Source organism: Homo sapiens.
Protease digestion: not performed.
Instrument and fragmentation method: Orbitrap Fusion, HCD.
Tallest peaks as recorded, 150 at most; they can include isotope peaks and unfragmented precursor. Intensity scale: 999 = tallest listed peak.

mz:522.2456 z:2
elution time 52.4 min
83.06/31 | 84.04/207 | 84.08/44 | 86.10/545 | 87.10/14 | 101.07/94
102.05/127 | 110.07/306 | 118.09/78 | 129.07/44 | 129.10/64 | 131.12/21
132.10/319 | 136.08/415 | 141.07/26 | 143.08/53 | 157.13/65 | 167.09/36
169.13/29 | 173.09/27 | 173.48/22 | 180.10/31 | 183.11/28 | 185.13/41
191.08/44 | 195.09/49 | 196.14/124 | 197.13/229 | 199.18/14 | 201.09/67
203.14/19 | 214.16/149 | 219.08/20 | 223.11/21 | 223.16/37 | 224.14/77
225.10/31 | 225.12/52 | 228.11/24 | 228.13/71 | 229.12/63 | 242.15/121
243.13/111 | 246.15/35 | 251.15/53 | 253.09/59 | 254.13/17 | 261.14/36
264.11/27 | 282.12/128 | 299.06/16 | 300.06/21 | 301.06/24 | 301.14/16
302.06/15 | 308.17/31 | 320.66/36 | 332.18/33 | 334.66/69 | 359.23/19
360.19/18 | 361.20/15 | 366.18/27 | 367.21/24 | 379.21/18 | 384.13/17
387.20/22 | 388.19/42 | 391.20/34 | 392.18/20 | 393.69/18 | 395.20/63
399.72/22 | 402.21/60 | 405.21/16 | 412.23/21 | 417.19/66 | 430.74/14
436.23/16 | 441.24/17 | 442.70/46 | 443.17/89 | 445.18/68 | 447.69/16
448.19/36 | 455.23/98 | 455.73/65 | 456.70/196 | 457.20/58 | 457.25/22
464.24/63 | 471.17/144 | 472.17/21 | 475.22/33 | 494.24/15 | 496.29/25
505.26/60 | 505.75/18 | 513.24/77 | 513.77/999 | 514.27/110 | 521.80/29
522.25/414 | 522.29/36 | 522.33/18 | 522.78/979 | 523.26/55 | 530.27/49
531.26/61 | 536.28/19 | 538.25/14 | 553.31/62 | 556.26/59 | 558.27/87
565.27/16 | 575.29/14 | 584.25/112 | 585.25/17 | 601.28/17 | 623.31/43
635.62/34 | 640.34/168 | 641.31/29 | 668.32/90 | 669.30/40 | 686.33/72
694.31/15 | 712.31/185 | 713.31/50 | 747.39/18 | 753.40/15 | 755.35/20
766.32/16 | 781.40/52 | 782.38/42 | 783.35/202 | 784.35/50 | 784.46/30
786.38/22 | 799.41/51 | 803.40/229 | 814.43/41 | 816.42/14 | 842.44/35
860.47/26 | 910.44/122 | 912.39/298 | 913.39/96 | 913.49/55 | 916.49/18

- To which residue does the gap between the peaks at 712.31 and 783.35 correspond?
  The spacing of 71.04 matches alanine (A), whose residue mass is 71.04.

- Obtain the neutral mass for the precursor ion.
  First m/z − 1.00728, then × 2: 1042.477 Da.

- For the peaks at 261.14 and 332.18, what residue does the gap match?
  The separation is 71.04, consistent with alanine (A) at residue mass 71.04.

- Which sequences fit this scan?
  SMDHIQAEL (prob. 0.98)

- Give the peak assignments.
  - 84.04: immonium E-H2O
- 86.10: immonium L/I
- 87.10: immonium L/I isotope
- 101.07: immonium Q
- 102.05: immonium E
- 110.07: immonium H
- 132.10: y1
- 191.08: a2
- 219.08: b2
- 243.13: y2-H2O
- 261.14: y2
- 332.18: y3
- 366.18: internal-DHI
- 379.21: internal-HIQ
- 384.13: internal-MDH
- 392.18: b7 2+
- 443.17: a4
- 447.69: b8-H2O 2+
- 448.19: b8-NH3 2+
- 456.70: b8 2+
- 457.20: b8 2+ isotope
- 471.17: b4
- 472.17: b4 isotope
- 494.24: internal-DHIQ
- 513.24: parent-H2O 2+
- 522.25: parent 2+
- 556.26: a5
- 584.25: b5
- 585.25: b5 isotope
- 712.31: b6
- 713.31: b6 isotope
- 755.35: a7
- 766.32: b7-NH3
- 783.35: b7
- 784.35: b7 isotope
- 912.39: b8
- 913.39: b8 isotope
Probably co-isolated: ALLQETKEL/2 at m/z 522.80, with b2 185.13, y6 747.39, b7 784.46, y7 860.47, b8 913.49